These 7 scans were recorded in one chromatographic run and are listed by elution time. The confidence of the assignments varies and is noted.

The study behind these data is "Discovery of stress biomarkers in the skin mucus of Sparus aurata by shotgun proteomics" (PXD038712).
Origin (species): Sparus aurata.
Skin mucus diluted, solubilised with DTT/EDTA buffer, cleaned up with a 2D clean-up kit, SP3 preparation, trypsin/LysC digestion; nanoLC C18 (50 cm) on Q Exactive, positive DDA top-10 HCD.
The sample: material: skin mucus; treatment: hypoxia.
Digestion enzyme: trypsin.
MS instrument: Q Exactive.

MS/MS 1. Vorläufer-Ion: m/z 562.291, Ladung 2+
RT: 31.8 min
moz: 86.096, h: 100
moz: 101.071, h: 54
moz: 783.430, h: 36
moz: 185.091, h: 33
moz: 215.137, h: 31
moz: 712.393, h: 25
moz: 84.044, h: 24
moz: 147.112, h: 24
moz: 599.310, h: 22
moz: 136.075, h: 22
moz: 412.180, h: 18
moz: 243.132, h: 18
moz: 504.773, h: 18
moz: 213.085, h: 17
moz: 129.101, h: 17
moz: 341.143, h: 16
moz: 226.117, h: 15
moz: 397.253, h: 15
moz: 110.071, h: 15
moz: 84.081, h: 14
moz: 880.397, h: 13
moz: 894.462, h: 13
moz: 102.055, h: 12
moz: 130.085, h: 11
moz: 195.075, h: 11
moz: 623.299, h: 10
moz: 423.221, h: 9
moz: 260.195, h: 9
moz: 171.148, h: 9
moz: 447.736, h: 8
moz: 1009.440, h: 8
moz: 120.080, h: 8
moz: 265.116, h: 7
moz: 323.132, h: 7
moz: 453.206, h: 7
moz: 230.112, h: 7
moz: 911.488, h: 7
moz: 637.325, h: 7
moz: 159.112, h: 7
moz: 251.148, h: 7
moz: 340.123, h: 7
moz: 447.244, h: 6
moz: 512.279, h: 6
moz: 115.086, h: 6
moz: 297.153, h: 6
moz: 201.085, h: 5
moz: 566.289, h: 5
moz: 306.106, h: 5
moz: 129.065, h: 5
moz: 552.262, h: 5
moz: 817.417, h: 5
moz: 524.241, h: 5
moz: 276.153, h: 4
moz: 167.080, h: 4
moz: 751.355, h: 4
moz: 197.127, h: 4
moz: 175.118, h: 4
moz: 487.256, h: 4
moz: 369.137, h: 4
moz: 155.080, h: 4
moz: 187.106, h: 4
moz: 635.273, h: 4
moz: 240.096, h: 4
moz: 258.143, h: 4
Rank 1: DPQALSDHLK
Probability: 0.99
Monoisotopic mass: 1122.5669 Da
Matched intensity: 69%
Bonds covered: 9 of 9
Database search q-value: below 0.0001
Fragment annotation:
* 147.112 = y1+ +K
* 260.195 = y2+ +L
* 397.253 = y3+ +H
* 512.279 = y4+ +D
* 599.310 = y5+ +S
* 712.393 = y6+ +L
* 783.430 = y7+ +A
* 911.488 = y8+ +Q
* 504.773 = y9++ +P
* 213.085 = b2+ +DP
* 341.143 = b3+ +Q
* 412.180 = b4+ +A
* 129.101 = y1-H2O+
* 130.085 = y1-NH3+
* 894.462 = y8-NH3+
* 447.244 = y8-H2O++
* 447.736 = y8-NH3++
* 195.075 = b2-H2O+
* 323.132 = b3-H2O+
* 185.091 = a2+
* 226.117 = int PQ
* 251.148 = int HL
* 297.153 = int PQA
* 340.123 = int SDH
* 453.206 = int LSDH
* 84.044 = Q-NH3 immonium
* 84.081 = K-NH3 immonium
* 86.096 = L/I immonium
* 101.071 = Q immonium
* 110.071 = H immonium

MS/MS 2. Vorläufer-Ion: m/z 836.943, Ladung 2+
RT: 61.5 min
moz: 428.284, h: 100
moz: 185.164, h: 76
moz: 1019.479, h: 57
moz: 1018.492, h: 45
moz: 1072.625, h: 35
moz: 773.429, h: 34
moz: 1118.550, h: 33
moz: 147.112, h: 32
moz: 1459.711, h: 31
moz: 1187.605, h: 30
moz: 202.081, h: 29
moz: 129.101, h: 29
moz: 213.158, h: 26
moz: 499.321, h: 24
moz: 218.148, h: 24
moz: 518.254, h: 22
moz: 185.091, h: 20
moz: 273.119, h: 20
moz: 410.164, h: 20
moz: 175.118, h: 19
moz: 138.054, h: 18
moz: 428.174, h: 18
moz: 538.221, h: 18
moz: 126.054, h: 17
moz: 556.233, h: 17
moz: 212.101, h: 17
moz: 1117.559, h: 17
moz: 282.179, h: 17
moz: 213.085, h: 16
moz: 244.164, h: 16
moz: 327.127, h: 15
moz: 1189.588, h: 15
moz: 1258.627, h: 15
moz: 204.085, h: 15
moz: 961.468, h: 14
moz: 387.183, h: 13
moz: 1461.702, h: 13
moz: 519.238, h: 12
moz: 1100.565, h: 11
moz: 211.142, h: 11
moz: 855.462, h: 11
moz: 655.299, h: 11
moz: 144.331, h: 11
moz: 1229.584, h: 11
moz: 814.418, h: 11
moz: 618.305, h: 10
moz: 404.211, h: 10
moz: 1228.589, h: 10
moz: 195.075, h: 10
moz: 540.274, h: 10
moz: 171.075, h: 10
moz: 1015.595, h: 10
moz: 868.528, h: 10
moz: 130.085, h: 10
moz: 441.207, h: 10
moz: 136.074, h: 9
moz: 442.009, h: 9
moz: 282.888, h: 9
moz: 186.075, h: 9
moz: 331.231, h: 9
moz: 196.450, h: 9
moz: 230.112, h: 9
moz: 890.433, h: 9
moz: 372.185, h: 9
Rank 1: GENSNVGFIQLNRPK
Probability: 0.90
Monoisotopic mass: 1671.8693 Da
Matched intensity: 13%
Bonds covered: 5 of 14
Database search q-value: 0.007
Fragment annotation:
* 147.112 = y1+ +K
* 244.164 = y2+ +P
* 868.528 = y7+
* 1015.595 = y8+ +F
* 1072.625 = y9+ +G
* 129.101 = y1-H2O+
* 130.085 = y1-NH3+
* 273.119 = a3+

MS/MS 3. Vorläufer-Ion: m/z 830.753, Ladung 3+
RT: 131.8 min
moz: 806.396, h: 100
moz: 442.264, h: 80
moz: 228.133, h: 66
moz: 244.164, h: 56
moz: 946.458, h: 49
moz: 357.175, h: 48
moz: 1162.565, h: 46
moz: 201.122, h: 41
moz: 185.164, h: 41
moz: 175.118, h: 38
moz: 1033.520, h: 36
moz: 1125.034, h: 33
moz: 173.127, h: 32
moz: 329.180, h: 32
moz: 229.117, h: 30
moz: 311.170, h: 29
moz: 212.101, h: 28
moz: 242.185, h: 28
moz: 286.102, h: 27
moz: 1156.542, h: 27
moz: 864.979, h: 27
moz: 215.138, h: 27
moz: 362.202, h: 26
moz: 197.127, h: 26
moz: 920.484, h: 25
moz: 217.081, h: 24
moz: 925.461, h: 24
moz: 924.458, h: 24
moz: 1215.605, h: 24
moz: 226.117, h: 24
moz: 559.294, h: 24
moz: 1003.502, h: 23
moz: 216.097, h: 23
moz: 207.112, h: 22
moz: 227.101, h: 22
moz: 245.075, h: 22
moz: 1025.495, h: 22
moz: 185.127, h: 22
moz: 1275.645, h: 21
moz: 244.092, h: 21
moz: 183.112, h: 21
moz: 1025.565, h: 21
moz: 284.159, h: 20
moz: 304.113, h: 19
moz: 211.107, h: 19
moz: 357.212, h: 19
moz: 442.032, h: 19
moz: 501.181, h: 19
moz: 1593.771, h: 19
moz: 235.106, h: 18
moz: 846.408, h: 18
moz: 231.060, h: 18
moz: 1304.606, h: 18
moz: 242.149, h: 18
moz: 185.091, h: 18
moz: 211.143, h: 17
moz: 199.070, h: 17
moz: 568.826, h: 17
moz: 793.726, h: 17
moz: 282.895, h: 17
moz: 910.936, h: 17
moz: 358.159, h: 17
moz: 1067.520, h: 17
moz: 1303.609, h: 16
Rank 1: LKDEIAEVTSEIENLGSTEERK
Probability: 0.90
Monoisotopic mass: 2489.2497 Da
Matched intensity: 26%
Bonds covered: 8 of 21
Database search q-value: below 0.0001
Fragment annotation:
* 806.396 = y7+
* 1033.520 = y9+ +NL
* 1162.565 = y10+ +E
* 1275.645 = y11+ +I
* 910.936 = y16++
* 946.458 = y17++ +A
* 1067.520 = y19++ +EI
* 1125.034 = y20++ +D
* 242.185 = b2+ +LK
* 357.212 = b3+ +D
* 1215.605 = b11+
* 357.175 = int IEN
* 358.159 = int DEI

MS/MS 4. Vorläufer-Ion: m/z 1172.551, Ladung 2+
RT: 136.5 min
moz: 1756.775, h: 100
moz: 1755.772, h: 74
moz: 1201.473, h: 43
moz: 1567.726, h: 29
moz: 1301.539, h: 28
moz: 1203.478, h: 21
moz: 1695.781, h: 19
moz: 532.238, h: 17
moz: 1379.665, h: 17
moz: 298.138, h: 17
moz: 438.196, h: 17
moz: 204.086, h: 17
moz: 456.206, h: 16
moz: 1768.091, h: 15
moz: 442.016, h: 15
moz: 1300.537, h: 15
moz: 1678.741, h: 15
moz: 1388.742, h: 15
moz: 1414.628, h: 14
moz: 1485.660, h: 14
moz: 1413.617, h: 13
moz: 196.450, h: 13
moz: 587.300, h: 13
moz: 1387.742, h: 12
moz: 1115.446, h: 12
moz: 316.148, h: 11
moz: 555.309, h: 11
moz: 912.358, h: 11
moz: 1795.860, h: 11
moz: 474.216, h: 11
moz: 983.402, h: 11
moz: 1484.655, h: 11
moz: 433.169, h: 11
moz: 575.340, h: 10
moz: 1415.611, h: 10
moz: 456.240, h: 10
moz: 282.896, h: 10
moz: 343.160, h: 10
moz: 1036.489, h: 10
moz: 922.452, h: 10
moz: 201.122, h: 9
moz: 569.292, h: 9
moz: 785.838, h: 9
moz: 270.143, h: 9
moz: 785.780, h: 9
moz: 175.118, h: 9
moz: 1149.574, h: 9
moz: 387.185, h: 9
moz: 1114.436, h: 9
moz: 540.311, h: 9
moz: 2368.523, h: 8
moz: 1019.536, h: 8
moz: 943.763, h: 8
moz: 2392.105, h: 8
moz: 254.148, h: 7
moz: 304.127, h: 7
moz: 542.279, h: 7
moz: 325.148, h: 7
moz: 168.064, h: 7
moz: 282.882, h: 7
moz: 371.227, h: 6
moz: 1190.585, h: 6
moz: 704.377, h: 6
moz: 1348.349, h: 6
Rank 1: VSFSEVQGMTELNSMESVEIK
Probability: 0.90
Monoisotopic mass: 2343.0974 Da
Matched intensity: 16%
Bonds covered: 8 of 20
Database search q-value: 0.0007
Fragment annotation:
* 575.340 = y5+
* 704.377 = y6+ +E
* 922.452 = y8+ +SM
* 1036.489 = y9+ +N
* 1149.574 = y10+ +L
* 1379.665 = y12+ +TE
* 1567.726 = y14+ +GM
* 1695.781 = y15+ +Q
* 371.227 = y3-H2O+
* 1678.741 = y15-NH3+
* 532.238 = b5-H2O+

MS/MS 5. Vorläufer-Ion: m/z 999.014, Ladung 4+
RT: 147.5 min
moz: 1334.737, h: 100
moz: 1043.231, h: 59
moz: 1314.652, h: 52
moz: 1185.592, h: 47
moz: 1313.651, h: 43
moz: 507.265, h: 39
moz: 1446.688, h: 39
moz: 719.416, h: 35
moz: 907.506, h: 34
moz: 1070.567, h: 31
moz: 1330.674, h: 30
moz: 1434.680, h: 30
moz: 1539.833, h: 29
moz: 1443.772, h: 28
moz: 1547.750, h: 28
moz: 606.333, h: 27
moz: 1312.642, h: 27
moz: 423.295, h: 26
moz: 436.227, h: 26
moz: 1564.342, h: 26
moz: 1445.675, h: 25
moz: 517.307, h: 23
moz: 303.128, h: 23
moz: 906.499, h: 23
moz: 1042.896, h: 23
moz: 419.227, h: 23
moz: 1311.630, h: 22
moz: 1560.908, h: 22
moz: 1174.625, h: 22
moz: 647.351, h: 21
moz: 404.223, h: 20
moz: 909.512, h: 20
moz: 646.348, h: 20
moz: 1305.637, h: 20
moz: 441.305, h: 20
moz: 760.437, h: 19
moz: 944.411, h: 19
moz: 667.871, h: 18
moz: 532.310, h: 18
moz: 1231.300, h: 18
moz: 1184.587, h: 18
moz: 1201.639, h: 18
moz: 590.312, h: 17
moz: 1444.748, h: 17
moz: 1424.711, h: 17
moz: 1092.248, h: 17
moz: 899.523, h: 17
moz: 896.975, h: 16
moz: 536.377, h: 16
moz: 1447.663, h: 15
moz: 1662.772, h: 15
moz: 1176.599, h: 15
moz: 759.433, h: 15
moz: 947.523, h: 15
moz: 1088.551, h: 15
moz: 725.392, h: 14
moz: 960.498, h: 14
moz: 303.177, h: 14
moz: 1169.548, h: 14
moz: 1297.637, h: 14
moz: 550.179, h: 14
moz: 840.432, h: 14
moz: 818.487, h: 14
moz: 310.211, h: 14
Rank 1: SQSSNDTFPTAMHIAAATEVHHVLLPGLQTLHDALAAK
Probability: 0.60
Could also be: other [0.40]
Fragment annotation:
* 725.392 = y7+
* 1334.737 = y13+
* 667.871 = y13++
* 1560.908 = y15+ +LL
* 909.512 = y26+++
* 1042.896 = y30+++
* 303.128 = b3+ +SQS
* 1043.231 = y30+++ isotope

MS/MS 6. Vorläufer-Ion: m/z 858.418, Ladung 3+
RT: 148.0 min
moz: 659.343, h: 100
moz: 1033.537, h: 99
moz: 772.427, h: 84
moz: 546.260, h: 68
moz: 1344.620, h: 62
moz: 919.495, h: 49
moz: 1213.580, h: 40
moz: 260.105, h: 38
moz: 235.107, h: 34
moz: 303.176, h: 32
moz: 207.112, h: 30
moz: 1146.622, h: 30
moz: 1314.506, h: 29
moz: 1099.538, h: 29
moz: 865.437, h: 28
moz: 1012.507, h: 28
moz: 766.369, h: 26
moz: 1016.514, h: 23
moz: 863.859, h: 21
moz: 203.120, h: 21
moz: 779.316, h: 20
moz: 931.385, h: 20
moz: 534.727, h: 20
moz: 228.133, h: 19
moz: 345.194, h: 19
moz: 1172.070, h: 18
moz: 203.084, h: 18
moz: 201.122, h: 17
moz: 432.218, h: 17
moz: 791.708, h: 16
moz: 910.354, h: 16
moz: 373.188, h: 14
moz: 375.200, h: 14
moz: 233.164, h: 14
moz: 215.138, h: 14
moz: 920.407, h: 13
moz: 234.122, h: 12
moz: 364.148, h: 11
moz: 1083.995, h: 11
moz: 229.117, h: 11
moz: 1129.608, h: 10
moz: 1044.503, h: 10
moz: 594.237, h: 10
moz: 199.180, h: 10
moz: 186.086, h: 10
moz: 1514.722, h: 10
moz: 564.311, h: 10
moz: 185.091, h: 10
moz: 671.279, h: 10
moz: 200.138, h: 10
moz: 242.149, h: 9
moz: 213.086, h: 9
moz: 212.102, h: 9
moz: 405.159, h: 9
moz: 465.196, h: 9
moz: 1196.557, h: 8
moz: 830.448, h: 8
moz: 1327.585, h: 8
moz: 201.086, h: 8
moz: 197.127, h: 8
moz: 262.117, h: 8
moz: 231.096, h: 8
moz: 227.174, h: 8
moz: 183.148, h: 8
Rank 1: YAETEGQMSTTDLLNFLLNEQR
Probability: 0.90
Monoisotopic mass: 2572.2115 Da
Matched intensity: 58%
Bonds covered: 15 of 21
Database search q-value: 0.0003
Fragment annotation:
* 303.176 = y2+ +QR
* 432.218 = y3+ +E
* 546.260 = y4+ +N
* 659.343 = y5+ +L
* 772.427 = y6+ +L
* 919.495 = y7+ +F
* 1033.537 = y8+ +N
* 1146.622 = y9+ +L
* 235.107 = b2+ +YA
* 364.148 = b3+ +E
* 465.196 = b4+ +T
* 594.237 = b5+ +E
* 779.316 = b7+ +GQ
* 910.354 = b8+ +M
* 1314.506 = b12+
* 1016.514 = y8-NH3+
* 207.112 = a2+
* 186.086 = int GQ
* 199.180 = int LL-CO
* 200.138 = int LN-CO
* 201.086 = int AE
* 201.122 = int DL-CO
* 213.086 = int ET-H2O
* 227.174 = int LL
* 228.133 = int LN
* 229.117 = int DL
* 231.096 = int ET
* 234.122 = int NF-CO
* 262.117 = int NF
* 375.200 = int LNF
* 405.159 = int STTD
Apparently also in the isolation window: AMGIMNSFVSDIFER, 2+, precursor 858.91. Ions: b2+ 203.084, b3+ 260.105, b4+ 373.188, y4+ 564.311, y6+ 766.369, y7+ 865.437, y8+ 1012.507, y9+ 1099.538, y10+ 1213.580, y11+ 1344.620, y13+ 1514.722

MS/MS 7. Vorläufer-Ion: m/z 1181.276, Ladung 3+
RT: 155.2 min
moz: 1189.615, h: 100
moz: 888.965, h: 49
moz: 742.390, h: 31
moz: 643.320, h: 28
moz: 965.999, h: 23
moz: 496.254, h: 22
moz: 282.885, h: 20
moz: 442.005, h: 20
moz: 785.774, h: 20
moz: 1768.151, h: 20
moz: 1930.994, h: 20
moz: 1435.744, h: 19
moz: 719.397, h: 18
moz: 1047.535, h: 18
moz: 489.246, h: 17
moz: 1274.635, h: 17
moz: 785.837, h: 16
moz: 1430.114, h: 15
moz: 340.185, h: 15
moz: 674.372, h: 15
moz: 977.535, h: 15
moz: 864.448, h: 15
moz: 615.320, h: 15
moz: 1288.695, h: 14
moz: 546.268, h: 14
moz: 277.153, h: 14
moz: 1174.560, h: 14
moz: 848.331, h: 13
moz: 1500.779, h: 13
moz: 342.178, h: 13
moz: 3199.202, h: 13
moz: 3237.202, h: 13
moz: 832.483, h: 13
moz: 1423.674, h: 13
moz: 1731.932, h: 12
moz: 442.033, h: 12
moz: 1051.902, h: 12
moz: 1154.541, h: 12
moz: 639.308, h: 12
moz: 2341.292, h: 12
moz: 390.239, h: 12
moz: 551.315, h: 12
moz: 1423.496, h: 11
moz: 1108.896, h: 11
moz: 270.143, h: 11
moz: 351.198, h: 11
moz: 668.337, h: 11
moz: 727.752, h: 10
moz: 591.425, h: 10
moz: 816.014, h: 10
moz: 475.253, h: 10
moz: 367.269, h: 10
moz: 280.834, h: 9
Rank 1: YLLDTLLYNPELYPGPPFFVPDAQVQSLFGK
Probability: 0.90
Monoisotopic mass: 3540.8221 Da
Matched intensity: 49%
Bonds covered: 14 of 30
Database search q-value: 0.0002
Fragment annotation:
* 351.198 = y3+ +FGK
* 551.315 = y5+ +SL
* 340.185 = y6++ +Q
* 977.535 = y9+ +AQV
* 1189.615 = y11+ +PD
* 1288.695 = y12+ +V
* 1435.744 = y13+ +F
* 888.965 = y16++ +PPF
* 1930.994 = y18+ +PG
* 965.999 = y18++
* 1047.535 = y19++ +Y
* 277.153 = b2+ +YL
* 390.239 = b3+ +L
* 719.397 = b6+ +DTL
* 832.483 = b7+ +L
* 342.178 = int PPF
* 489.246 = int PPFF
* 496.254 = int PGPPF
* 639.308 = int PDAQVQ
* 643.320 = int PGPPFF